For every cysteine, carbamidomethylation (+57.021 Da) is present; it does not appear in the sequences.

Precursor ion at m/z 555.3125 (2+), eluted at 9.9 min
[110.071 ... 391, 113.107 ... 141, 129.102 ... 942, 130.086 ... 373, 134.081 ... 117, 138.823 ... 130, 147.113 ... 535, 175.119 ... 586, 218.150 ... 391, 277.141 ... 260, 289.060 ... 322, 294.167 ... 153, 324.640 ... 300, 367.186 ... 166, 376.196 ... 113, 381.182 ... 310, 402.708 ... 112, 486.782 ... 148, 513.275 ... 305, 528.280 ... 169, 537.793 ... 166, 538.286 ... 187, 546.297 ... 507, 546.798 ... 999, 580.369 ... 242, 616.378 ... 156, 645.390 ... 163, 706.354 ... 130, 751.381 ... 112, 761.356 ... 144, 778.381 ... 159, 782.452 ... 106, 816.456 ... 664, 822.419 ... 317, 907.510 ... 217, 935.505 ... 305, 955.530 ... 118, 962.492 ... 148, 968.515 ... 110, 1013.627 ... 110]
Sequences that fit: {"HRAEVASALR": "very high"}
PTMs: none | Calculated mass: 1108.6101 Da | Error: +0.3 ppm | Matched intensity: 44% | Bonds covered: 6 of 9 | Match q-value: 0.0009 | Protein match: Autophagy-related protein 9A (ATG9A, Q7Z3C6) | Organism: Homo sapiens | Observed mass: 1108.610 Da | Residues whose order the peaks leave open: A3-E4, V5-S7
Fragment matches:
  175.119 y1
  616.378 y6
  816.456 y8
  486.782 y9^2
  294.167 b2
  751.381 b7
  376.196 b7^2
  822.419 b8
  935.505 b9
  955.530 y9-NH3
  277.141 b2-NH3
  367.186 b7-H2O^2
  402.708 b8-H2O^2
  907.510 a9
  546.798 precursor-NH3^2
  110.071 Imm-H

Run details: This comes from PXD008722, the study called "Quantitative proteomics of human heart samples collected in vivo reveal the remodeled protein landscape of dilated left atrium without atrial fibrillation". Sample from Homo sapiens. Sample conditions: material: right atrium biopsy; clinical group: mitral valve regurgitation; fraction: 1. Proteins were proteolysed with trypsin. Fragmentation: HCD; instrument: Q Exactive.